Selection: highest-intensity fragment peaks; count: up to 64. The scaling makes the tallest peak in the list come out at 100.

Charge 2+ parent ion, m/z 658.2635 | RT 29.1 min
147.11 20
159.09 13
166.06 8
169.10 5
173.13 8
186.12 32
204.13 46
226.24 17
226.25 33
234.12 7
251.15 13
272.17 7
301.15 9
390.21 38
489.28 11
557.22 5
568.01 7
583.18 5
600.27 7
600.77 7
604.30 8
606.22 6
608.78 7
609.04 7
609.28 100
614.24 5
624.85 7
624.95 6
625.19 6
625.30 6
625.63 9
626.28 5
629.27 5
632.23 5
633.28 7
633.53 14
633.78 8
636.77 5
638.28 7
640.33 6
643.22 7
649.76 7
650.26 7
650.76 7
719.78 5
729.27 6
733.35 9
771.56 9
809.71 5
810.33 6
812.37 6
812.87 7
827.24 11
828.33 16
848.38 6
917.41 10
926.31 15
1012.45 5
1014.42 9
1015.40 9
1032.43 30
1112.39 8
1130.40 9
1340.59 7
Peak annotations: 147.11 y1; 159.09 Imm-W; 169.10 b2-17; 186.12 b2; 204.13 y2; 301.15 b3; 390.21 y3; 489.28 y4; 583.18 b5; 604.30 y5; 609.28 p-98(2+); 614.24 b6-98; 729.27 b7-98; 733.35 y6; 827.24 b7; 828.33 b8-98; 848.38 y7; 917.41 y8-98; 926.31 b8; 1014.42 b9-98; 1032.43 y9-98; 1112.39 b9; 1130.40 y9
Proposed peptide: GKDS[+79.9663]DEDVWGK
Conf.: firm, 99%
Runners-up: none found
Chemical formula: C52H79N14O24P; Theoretical neutral mass: 1314.5129 Da; Precursor error: -0.4 ppm; Explained intensity: 57%; Bonds covered: 9 of 10; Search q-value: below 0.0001; Residues whose order the peaks leave open: G1-K2

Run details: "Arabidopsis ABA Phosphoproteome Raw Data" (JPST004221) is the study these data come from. Biological source: Arabidopsis thaliana. The study tracks how the Arabidopsis phosphoproteome responds to abscisic acid over time in shoots and roots. Two-week-old wild-type Col-0 seedlings were treated with 50 µM ABA for 0, 15, 30 and 90 min, with three independent biological replicates per condition. Conditions of this sample: strain: Col-0; genotype: wild type; material: root; treatment: abscisic acid (ABA); dose: 50 µM; time: 0 min; extract: phosphopeptide enrichment (HAMMOC). Proteins were proteolysed with trypsin. Data were collected with HCD fragmentation on Q Exactive.